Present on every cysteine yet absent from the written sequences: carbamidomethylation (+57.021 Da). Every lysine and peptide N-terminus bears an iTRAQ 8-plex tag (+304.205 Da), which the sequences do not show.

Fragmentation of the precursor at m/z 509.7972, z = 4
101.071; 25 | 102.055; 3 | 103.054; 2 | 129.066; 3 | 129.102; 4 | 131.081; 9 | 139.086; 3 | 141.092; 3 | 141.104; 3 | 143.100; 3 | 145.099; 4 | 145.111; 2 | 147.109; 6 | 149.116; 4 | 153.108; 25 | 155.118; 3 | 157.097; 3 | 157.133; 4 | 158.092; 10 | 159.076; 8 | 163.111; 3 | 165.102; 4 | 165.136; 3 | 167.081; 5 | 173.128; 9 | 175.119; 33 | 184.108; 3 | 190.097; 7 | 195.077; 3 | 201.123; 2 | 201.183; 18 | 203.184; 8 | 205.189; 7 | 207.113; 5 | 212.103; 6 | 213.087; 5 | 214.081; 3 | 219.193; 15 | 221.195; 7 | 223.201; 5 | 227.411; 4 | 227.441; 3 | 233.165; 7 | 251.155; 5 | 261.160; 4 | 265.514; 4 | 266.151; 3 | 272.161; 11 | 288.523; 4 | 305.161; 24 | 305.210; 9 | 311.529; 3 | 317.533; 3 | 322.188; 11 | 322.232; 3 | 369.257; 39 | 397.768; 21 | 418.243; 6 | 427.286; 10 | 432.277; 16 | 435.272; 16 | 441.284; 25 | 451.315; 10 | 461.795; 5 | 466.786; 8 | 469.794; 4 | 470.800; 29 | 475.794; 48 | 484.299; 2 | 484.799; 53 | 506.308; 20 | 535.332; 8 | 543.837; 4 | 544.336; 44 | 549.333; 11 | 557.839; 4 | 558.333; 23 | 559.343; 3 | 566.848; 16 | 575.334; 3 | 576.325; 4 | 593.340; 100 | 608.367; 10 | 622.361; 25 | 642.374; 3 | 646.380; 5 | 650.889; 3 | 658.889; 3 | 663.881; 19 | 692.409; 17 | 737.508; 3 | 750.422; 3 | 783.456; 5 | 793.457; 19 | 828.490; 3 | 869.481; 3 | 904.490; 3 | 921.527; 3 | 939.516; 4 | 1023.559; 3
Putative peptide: KGSSFQTVSALFR
Confidence in the match: 0.99
Modifications: only the fixed ones
Calculated monoisotopic mass: 2035.1676 Da
Error: -3.9 ppm
Explained intensity: 61%
Bonds covered: 12 of 12
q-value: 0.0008
Neutral mass: 2035.160 Da
Marked peaks: imm Q 101.07, int(SA-CO) 131.08, y1-NH3 158.09, int(SA) 159.08, int(TV-CO) 173.13, y1 175.12, int(TV) 201.12, int(LF-CO) 233.17, int(LF) 261.16, int(SAL) 272.16, y2-NH3 305.16, intact tag 305.21, y2 322.19, b1 2+ 369.26, b2 2+ 397.77, y3-NH3 418.24, b3-H2O 2+ 432.28, y3 435.27, b3 2+ 441.28, b4-H2O 2+ 475.79, b4 2+ 484.80, y4 506.31, b5-H2O 2+ 549.33, b5 2+ 558.33, y5-H2O 575.33, y5-NH3 576.33, y5 593.34, b6 2+ 622.36, b7-H2O 2+ 663.88, y6 692.41, b1 737.51, y7 793.46, y8-NH3 904.49, y8 921.53

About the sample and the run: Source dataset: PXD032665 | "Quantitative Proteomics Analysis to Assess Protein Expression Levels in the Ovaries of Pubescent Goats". In terms of species, the sample is from Capra hircus. Ovarian proteins extracted, trypsin digested, iTRAQ labelled and pooled; Easy-nLC 1200 C18 nano-LC (60 min gradient) coupled to Orbitrap Exploris 480, nano-ESI positive, data-dependent acquisition with HCD. Protease for the digest: trypsin.